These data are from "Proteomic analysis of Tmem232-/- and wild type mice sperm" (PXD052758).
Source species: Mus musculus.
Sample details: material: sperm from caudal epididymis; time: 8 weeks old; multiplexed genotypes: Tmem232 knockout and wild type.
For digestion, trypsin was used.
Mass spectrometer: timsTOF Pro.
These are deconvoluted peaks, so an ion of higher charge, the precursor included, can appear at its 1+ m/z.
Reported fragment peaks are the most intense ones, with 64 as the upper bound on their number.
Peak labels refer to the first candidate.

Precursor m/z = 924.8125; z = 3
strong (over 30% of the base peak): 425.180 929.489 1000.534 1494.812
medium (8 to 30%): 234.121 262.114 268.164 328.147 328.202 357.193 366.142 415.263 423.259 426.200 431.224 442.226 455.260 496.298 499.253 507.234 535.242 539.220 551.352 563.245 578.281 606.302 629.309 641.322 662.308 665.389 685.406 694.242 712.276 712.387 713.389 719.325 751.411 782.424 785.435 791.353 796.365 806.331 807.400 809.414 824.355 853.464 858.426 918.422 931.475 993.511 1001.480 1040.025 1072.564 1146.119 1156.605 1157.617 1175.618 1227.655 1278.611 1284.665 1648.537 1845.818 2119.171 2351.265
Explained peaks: 234.121 (a2); 262.114 (b2); 268.164 (int(PLG)); 423.259 (y3); 425.180 (b3); 507.234 (int(FAC[+57.0215]K)); 539.220 (b5); 551.352 (y4); 694.242 (b7-NH3); 782.424 (y6); 796.365 (a8); 806.331 (b8-H2O); 824.355 (b8); 929.489 (y7); 1000.534 (y8); 1146.119 (y23++); 1156.605 (y10); 1157.617 (y10 M+1); 1227.655 (y11); 1278.611 (b13); 1284.665 (y12); 1494.812 (y14); 2119.171 (y21)
Peptide candidates:
1. NFYGGN[+0.9840]GIVGAQVPLGAGVAFAC[+57.0215]KYLK - strong, 90%
Modified residues: deamidation on N6 and carbamidomethylation on C23
Calculated mass: 2771.4105 Da
Bond coverage: 15 of 26
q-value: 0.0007
From protein: Pyruvate dehydrogenase E1 component subunit alpha, testis-specific form, mitochondrial (Pdha2, P35487)
Residues: 160-186
Precursor neutral mass: 2771.416 Da